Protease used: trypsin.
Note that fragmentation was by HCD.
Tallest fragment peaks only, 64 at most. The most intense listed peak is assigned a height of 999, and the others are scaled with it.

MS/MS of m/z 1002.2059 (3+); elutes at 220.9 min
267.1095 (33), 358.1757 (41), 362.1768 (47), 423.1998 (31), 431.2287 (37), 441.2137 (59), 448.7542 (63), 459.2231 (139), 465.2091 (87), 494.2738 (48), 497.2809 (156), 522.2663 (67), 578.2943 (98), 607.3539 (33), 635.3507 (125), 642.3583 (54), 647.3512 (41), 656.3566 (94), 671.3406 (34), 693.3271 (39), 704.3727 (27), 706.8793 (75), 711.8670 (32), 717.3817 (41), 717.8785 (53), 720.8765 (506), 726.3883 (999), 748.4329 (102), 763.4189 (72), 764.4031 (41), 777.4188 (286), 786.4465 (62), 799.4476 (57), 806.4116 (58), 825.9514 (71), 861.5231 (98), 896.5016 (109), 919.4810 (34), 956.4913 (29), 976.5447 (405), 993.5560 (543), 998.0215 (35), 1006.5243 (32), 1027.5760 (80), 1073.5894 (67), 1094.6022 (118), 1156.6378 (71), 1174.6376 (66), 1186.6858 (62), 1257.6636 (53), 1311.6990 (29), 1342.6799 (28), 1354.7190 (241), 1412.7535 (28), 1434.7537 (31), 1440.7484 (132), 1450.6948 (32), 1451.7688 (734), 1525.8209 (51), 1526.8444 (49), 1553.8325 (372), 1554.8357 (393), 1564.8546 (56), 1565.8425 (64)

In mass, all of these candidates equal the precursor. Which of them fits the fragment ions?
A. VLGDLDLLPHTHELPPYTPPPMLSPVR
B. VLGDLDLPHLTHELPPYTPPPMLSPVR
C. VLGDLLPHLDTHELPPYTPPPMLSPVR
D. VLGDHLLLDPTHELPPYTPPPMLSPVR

D
Matched b and y ions: 21 for A, 21 for B, 21 for C and 26 for D.

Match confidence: very strong, 99%
Assignments:
| m/z | ion |
|---|---|
| 799.4476 | y7 |
| 896.5016 | y8 +P |
| 448.7542 | y8++ |
| 993.5560 | y9 +P |
| 497.2809 | y9++ |
| 1094.6022 | y10 +T |
| 1257.6636 | y11 +Y |
| 1354.7190 | y12 +P |
| 1451.7688 | y13 +P |
| 726.3883 | y13++ |
| 1564.8546 | y14 +L |
| 522.2663 | b5 |
| 635.3507 | b6 +L |
| 748.4329 | b7 +L |
| 861.5231 | b8 +L |
| 976.5447 | b9 +D |
| 1073.5894 | b10 +P |
| 1174.6376 | b11 +T |
| 1311.6990 | b12 +H |
| 656.3566 | b12++ |
| 1440.7484 | b13 +E |
| 720.8765 | b13++ |
| 1553.8325 | b14 +L |
| 777.4188 | b14++ |
| 825.9514 | b15++ +P |
| 1006.5243 | b18++ +PYT |
| 1434.7537 | y13-NH3 |
| 717.3817 | y13-H2O++ |
| 717.8785 | y13-NH3++ |
| 1156.6378 | b11-H2O |
| 647.3512 | b12-H2O++ |
| 711.8670 | b13-H2O++ |
| 494.2738 | a5 |
| 607.3539 | a6 |
| 1412.7535 | a13 |
| 267.1095 | int. HE |
| 358.1757 | int. PPY |
| 423.1998 | int. LGDH |
| 459.2231 | int. PPYT |
| 465.2091 | int. PTHE |
| 578.2943 | int. PTHEL |
| 1554.8357 | b14 M+1 |